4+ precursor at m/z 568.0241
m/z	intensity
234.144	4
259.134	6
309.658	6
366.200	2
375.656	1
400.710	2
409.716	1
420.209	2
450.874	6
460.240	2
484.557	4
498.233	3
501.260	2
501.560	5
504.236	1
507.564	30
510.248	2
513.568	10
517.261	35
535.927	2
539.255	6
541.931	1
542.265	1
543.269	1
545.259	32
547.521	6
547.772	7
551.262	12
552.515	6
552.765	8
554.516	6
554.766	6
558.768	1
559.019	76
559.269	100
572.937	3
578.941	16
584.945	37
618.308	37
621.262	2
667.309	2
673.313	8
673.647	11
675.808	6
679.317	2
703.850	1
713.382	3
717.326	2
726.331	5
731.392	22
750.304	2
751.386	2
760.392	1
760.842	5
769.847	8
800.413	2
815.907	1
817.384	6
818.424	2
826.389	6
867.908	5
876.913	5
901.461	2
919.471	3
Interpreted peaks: y6 618.308, b15+++ 584.945, y5 517.261, y7 731.392, b14+++ 551.262, b13+++ 513.568, b13++ 769.847, b11+++ 450.874, y5++ 259.134, y6++ 309.658, b11++ 675.808, b14-H2O++ 817.384, b14++ 826.389, b13-H2O++ 760.842, b15++ 876.913, b12++ 726.331, b15-H2O++ 867.908, b12+++ 484.557, y2 234.144, y7-H2O 713.382, y9 919.471, y9++ 460.240, b6 750.304, y4 420.209, b5 621.262, y14-H2O++ 751.386, y8 818.424, y7++ 366.200, b18+++ 679.317, y8-H2O 800.413, y9-H2O 901.461, y8-H2O++ 400.710, b8++ 510.248, b12-H2O++ 717.326, y8++ 409.716, y14++ 760.392, y13++ 703.850, y15-H2O++ 815.907, b6++ 375.656
Rank 1: RDYGEELRSPM(ox)TSLTPGESK
Match confidence: 99%
Bonds covered: 11 of 19; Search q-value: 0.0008; Source protein: Synaptotagmin-11 (Syt11, Q9R0N3); Position in protein: 125-144; Precursor neutral mass: 2268.067 Da; Residues whose order the peaks leave open: R1-E5, S9-M11, G17-E18, S19-K20

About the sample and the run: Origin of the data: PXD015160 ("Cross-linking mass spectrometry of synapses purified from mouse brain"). This one is from Mus musculus. Sample conditions: material: hippocampal synaptosomes; treatment: DSSO cross-linking. enzyme=trypsin. The mass spectrometer used was LTQ Orbitrap, with CID as the fragmentation method.